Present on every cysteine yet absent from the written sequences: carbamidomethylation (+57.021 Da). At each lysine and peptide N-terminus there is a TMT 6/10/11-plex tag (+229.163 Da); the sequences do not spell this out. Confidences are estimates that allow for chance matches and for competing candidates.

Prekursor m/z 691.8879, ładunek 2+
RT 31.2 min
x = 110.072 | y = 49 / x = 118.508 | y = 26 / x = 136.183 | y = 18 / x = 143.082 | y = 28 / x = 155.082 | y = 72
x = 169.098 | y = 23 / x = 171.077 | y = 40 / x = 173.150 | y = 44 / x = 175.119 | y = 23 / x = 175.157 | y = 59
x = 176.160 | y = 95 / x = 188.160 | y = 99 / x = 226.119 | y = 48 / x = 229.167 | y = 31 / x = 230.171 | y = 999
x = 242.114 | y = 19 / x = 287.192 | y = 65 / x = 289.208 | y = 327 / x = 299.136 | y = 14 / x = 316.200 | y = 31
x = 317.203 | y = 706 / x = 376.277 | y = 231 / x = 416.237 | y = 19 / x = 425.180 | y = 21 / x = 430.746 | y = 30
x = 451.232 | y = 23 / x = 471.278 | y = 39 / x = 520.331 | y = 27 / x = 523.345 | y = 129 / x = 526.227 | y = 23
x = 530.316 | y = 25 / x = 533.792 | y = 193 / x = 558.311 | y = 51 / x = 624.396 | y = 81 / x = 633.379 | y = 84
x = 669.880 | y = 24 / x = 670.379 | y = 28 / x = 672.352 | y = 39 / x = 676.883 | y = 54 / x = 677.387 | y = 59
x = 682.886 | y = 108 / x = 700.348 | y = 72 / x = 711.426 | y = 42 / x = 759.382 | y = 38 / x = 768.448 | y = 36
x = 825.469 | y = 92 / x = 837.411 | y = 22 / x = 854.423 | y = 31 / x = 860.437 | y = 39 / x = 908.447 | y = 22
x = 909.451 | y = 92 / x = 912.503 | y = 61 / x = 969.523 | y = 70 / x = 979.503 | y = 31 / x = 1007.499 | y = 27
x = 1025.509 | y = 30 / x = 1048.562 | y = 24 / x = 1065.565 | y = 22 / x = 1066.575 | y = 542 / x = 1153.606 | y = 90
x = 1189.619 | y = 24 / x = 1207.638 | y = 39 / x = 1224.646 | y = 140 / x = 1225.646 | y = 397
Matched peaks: y1+ at 376.277; y2+ at 523.345; y3+ at 624.396; y4+ at 711.426; y5+ at 768.448; y6+ at 825.469; y7+ at 912.503; y8+ at 969.523; y9+ at 1066.575; y9++ at 533.792; b1+ at 317.203; b3+ at 471.278; b4+ at 558.311; b6+ at 672.352; b7+ at 759.382; b8+ at 860.437; b9+ at 1007.499; y9-H2O+ at 1048.562; a1+ at 289.208; a4+ at 530.316; a9+ at 979.503; parent-H2O++ at 682.886; int PG at 155.082; int PGS at 242.114; int PGSG at 299.136; tag ion at 230.171
Candidate: SPGSGGSTFK
Confidence: 99%
Calculated mass: 1381.7607 Da
Precursor error: +0.4 ppm
Bonds covered: 9 of 9
Taxon: Oreochromis niloticus
Precursor neutral mass: 1381.761 Da

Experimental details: The sample was obtained from Oreochromis niloticus niloticus. Recorded for this sample: fraction: 5. Digestion: trypsin. Spectra were acquired by HCD fragmentation; the instrument was Q Exactive.